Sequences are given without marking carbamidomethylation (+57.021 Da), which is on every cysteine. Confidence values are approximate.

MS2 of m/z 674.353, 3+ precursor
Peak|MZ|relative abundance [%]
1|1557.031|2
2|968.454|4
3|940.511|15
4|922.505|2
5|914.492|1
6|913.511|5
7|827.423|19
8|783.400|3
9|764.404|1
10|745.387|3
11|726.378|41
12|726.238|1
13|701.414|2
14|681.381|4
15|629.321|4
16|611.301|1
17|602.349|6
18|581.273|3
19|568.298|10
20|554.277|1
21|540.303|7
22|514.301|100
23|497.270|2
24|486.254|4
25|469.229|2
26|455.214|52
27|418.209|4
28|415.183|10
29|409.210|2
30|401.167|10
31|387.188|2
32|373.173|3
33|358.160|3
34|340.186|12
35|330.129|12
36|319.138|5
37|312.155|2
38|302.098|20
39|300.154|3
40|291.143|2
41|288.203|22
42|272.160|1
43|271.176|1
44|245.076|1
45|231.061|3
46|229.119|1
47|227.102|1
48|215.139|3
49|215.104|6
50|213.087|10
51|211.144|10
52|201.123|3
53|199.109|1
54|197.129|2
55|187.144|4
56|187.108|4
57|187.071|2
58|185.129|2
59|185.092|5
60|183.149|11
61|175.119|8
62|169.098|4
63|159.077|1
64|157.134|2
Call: VDDALPLEDILTPDPELR, 99%
PTMs: none
Bonds covered: 12 of 17
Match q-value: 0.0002
Order not shown by the fragments: V1-D2, L5-P6, L7-D9, P15-E16
Annotation: 514.301 y4; 455.214 internal PLED; 726.378 y6; 288.203 y2; 302.098 internal DDA; 827.423 y7; 940.511 y8; 330.129 b3; 340.186 internal PLE; 183.149 internal LP-CO; 568.298 internal PLEDI; 213.087 internal PD; 211.144 internal LP; 401.167 b4; 415.183 internal DDAL; 175.119 y1; 215.104 b2; 185.092 internal PD-CO; 968.454 b9; 187.108 a2; 681.381 internal PLEDIL; 187.144 internal LT-CO; 629.321 y5; 231.061 internal DD; 201.123 internal DI-CO; 215.139 internal LT; 373.173 a4; 358.160 internal LED; 300.154 internal DAL; 745.387 y13-H2O 2+; 922.505 y8-H2O; 157.134 internal AL-CO; 497.270 y4-NH3; 187.071 internal DA; 185.129 internal AL; 197.129 internal LT-H2O; 245.076 internal ED; 227.102 internal PE; 199.109 internal TP; 271.176 y2-NH3; 159.077 internal DA-CO; 229.119 internal DI; 611.301 b6

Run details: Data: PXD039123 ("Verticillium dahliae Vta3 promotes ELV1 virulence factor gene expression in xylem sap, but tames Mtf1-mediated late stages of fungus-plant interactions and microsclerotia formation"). The sample was sourced from Verticillium dahliae JR2. Mycelium grown 5 days in potato dextrose medium; protein extraction, GFP-Trap agarose pull-down, chloroform-methanol extraction, trypsin digest with RapiGest, StageTip cleanup; nanoLC-MS/MS on Q Exactive HF (HCD), MaxQuant/Perseus label-free analysis. Experimental condition: strain: JR2; material: mycelium; medium: potato dextrose medium; time: 5 days growth; extract: GFP-Trap pull-down eluate. Digestion of the proteins employed trypsin. The peptides were measured on Q Exactive HF. Where isotope peaks gave a fragment's charge, it was converted to its singly charged m/z.